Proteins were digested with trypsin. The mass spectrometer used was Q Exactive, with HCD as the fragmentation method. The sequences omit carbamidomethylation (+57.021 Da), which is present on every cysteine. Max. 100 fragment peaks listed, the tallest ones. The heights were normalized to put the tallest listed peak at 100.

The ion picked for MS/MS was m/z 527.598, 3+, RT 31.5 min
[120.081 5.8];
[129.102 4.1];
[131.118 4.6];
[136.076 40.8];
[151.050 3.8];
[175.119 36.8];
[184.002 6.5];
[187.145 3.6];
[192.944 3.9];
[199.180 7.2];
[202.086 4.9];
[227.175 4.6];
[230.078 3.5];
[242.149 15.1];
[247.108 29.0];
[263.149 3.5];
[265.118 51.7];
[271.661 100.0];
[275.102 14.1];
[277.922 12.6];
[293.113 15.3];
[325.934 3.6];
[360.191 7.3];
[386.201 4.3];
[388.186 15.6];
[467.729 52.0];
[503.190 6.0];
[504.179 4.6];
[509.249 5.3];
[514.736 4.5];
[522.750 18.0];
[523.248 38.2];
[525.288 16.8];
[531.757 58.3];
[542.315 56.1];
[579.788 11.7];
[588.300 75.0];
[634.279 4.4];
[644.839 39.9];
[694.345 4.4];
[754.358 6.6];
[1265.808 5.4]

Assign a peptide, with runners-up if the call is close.
EYLLQYNDPNRR
Match confidence: 99%

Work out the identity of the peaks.
136.076: Y immonium
175.119: y1
199.180: internal LL-CO
227.175: internal LL
230.078: internal ND
242.149: internal LQ
263.149: y4-NH3^2+
265.118: a2
271.661: y4^2+
275.102: b2-H2O
293.113: b2
388.186: b3-H2O
467.729: y7^2+
522.750: y8-H2O^2+
523.248: y8-NH3^2+
525.288: y4-NH3
531.757: y8^2+
542.315: y4
579.788: y9-NH3^2+
588.300: y9^2+
644.839: y10^2+
754.358: y6-NH3

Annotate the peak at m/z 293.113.
The ion observed at m/z 293.113 is b2. It represents the first 2 residues (EY), charge 1+.

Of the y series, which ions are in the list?
y1, y4, y7, y8, y9 and y10.

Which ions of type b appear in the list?
b2.

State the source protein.
NADH dehydrogenase [ubiquinone] 1 beta subcomplex subunit 4 (NDUFB4, O95168), residues 46 to 57.